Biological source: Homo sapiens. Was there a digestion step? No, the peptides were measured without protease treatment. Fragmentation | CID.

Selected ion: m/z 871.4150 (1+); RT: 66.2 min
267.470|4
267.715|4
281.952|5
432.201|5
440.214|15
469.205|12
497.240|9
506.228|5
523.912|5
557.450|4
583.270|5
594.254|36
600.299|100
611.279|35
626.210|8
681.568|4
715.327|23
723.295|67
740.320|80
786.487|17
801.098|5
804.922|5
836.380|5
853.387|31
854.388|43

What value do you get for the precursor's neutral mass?
The m/z less the proton mass (1.00728), all multiplied by 1, is 870.408 Da.

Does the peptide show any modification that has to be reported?
None.

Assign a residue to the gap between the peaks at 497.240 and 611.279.
A residue mass of 114.043, that of asparagine (N), matches the observed gap of 114.039.

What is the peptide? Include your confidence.
VGDPAGNEL, 0.99

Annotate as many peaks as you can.
440.214: b5; 469.205: int PAGNE; 497.240: b6; 583.270: y6-NH3; 594.254: b7-NH3; 600.299: y6; 611.279: b7; 715.327: y7; 723.295: b8-NH3; 740.320: b8; 854.388: prec-NH3

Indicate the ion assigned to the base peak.
At m/z 600.299: y6, corresponding to the last 6 residues (PAGNEL), charge 1+.